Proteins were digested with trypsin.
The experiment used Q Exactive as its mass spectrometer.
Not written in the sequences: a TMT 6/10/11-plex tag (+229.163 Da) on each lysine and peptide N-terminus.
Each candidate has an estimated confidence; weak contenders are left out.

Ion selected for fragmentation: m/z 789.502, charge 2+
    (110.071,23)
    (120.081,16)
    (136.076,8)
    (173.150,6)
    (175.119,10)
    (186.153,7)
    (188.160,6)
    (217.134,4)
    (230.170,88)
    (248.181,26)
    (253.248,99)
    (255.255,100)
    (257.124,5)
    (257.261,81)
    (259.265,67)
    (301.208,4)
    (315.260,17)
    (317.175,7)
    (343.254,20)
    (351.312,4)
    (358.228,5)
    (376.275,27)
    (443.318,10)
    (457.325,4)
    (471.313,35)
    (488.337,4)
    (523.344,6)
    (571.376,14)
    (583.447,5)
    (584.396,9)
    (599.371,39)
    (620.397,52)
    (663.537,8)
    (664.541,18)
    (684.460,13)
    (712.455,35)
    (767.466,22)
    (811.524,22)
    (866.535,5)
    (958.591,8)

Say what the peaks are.
ion	m/z
imm. F	120.081
tag ion	230.170
a1	315.260
b1	343.254
y1	376.275
a2	443.318
b2	471.313
y2	523.344
a3	571.376
b3	599.371
y3	620.397
a4	684.460
b4	712.455
y4	767.466
b5	811.524
y5	866.535
b6	958.591

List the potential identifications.
LQQIVFPFK (90%)